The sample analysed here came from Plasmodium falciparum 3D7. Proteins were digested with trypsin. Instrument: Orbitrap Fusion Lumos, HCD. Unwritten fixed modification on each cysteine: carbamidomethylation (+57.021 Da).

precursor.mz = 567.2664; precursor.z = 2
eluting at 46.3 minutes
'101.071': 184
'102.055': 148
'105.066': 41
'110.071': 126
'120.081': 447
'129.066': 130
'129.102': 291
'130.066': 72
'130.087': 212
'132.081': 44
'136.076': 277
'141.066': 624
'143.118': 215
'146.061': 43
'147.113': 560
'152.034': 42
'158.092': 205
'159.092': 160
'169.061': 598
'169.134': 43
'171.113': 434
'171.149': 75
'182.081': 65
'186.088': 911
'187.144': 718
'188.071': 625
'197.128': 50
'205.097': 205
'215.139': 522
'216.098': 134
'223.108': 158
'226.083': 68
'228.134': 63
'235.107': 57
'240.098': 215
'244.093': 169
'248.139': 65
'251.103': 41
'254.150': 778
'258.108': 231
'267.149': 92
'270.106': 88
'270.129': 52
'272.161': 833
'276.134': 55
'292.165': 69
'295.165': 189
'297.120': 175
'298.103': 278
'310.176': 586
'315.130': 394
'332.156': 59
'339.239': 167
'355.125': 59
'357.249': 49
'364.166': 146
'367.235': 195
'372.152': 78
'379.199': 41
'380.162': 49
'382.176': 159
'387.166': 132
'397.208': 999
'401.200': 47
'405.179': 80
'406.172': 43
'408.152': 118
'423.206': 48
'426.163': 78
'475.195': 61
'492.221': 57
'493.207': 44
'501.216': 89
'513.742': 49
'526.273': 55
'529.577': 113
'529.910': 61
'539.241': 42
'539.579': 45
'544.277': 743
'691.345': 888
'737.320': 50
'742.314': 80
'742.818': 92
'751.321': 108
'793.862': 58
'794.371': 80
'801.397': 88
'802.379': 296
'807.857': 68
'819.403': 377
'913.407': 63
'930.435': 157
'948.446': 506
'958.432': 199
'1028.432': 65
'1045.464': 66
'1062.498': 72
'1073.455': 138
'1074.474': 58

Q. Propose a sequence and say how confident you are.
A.
#1 ANQ[+0.9840]QFFSYK | 0.99

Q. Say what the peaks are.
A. y1 = 147.113 | y2 = 310.176 | y3 = 397.208 | y4 = 544.277 | y5 = 691.345 | y6 = 819.403 | y7 = 948.446 | y8 = 1062.498 | b2 = 186.088 | b3 = 315.130 | b6 = 737.320 | y1-H2O = 129.102 | y1-NH3 = 130.087 | y2-H2O = 292.165 | y3-H2O = 379.199 | y6-H2O = 801.397 | y6-NH3 = 802.379 | y6-H2O++ = 401.200 | y7-H2O = 930.435 | y8-NH3 = 1045.464 | b2-NH3 = 169.061 | b3-H2O = 297.120 | b3-NH3 = 298.103 | b4-NH3 = 426.163 | a2 = 158.092 | NQ[+0.9840]-CO internal = 216.098 | SY-CO internal = 223.108 | FS internal = 235.107 | NQ[+0.9840] internal = 244.093 | QF-CO internal = 248.139 | SY internal = 251.103 | Q[+0.9840]Q internal = 258.108 | QF internal = 276.134 | FFS-H2O internal = 364.166 | NQ[+0.9840]Q internal = 372.152 | FFS internal = 382.176 | Q[+0.9840]QF internal = 405.179 | QFF internal = 423.206 | imm. Q = 101.071 | imm. F = 120.081 | imm. Y = 136.076

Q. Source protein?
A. Merozoite surface protein MSA180 (PF3D7_1014100, Q8IJQ4), residues 1406 to 1414.

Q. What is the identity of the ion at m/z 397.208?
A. m/z 397.208 represents y3, namely the last 3 residues (SYK), charge 1+.